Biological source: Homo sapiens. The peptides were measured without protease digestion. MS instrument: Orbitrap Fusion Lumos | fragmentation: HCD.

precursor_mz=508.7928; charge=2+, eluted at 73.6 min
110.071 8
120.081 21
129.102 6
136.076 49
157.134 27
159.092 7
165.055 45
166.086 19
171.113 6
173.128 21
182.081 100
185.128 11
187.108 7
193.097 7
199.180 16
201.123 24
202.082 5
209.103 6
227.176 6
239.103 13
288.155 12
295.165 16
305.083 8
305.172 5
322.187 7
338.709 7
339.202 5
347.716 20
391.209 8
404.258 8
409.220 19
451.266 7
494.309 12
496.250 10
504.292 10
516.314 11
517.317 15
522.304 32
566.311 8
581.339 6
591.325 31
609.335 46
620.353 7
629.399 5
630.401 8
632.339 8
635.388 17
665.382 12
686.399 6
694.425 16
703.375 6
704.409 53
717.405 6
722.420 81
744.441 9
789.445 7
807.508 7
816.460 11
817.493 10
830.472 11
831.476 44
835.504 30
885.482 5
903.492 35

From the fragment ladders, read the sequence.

The neutral mass of the precursor (m/z 508.7928, 2+) is 1015.571 Da.

Series: y; read from: C-terminus; start: water plus a proton (19.018):
y1 182.081: +163.063 = Y
y2 295.165: +113.084 = L/I
y 632.339: +337.174 = a gap that this step does not resolve
y 703.375: +71.036 = A
y 816.460: +113.085 = L/I
y 903.492: +87.032 = S
Beyond the last y ion, up to the whole peptide (MH+): 113.09 = L/I

b series, reading in from the N-terminus, initial value a proton (1.007):
b2 201.123: +200.116 = a gap consistent with L/I + S, or T + V
b 522.304: +321.181 = a gap that this step does not resolve
b 609.335: +87.031 = S
b 722.420: +113.085 = L/I
b 835.504: +113.084 = L/I
Difference between MH+ less water and the last b ion: 163.06 = Y

Joining the ladders at b 522.304 and y 632.339: 137.06 = H

The match is the peptide ISIAHSLLY. Its calculated mass is 1015.570 Da. The ladders do not distinguish L from I.

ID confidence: confident, 99%
Fragment matches: 110.071 [H immonium], 136.076 [Y immonium], 157.134 [int(IA-CO)], 173.128 [a2], 182.081 [y1], 185.128 [int(IA)], 199.180 [int(LL-CO)], 201.123 [b2], 209.103 [int(AH)], 227.176 [int(LL)], 295.165 [y2], 305.172 [b6^2], 322.187 [int(IAH)], 409.220 [int(SIAH)], 451.266 [int(HSLL)], 494.309 [a5], 504.292 [b5-H2O], 522.304 [b5], 581.339 [a6], 591.325 [b6-H2O], 609.335 [b6], 632.339 [y5], 694.425 [a7], 703.375 [y6], 704.409 [b7-H2O], 722.420 [b7], 807.508 [a8], 816.460 [y7], 817.493 [b8-H2O], 835.504 [b8], 885.482 [y8-H2O], 903.492 [y8]